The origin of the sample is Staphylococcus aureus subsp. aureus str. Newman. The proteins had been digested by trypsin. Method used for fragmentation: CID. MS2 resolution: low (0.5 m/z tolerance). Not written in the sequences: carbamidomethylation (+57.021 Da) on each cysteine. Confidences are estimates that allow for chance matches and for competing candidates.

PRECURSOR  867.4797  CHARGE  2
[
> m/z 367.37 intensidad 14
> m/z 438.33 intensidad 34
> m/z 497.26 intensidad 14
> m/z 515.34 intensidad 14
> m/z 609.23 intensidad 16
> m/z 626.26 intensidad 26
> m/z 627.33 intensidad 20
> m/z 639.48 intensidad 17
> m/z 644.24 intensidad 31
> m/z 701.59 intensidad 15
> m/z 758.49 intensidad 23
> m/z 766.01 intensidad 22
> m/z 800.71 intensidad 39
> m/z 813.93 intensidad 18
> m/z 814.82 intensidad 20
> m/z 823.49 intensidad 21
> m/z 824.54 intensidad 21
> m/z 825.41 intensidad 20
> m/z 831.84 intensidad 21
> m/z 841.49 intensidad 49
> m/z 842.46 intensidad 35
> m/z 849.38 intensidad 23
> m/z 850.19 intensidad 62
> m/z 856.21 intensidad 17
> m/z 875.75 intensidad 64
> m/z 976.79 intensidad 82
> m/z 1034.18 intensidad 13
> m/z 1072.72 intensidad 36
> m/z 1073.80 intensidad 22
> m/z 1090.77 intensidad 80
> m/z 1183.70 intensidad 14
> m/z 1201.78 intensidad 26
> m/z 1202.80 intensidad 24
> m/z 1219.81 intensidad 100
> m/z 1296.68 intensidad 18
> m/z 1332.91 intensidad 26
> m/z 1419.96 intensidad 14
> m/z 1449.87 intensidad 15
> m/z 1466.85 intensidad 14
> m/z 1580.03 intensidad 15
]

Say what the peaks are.
y3 +VLK[Label:13C(6)15N(2)] = 367.37 | y4 +A = 438.33 | y8 = 875.75 | y9 +T = 976.79 | y10 +N = 1090.77 | y11 +E = 1219.81 | y12 +L = 1332.91 | y13 +S = 1419.96 | b5 = 515.34 | b6 +E = 644.24 | b7 +N = 758.49 | b11 = 1183.70 | b12 +L = 1296.68 | b14 +AV = 1466.85 | b15 +L = 1580.03 | y11-H2O = 1201.78 | y13-H2O++ = 701.59 | y14-H2O++ = 766.01 | b5-H2O = 497.26 | b6-H2O = 626.26 | b8-H2O = 841.49 | b14-NH3 = 1449.87 | y11-H2O M+1 = 1202.80

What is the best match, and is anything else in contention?
ANESLENTPNLLAVLK[Label:13C(6)15N(2)]
Confidence in the match: 99%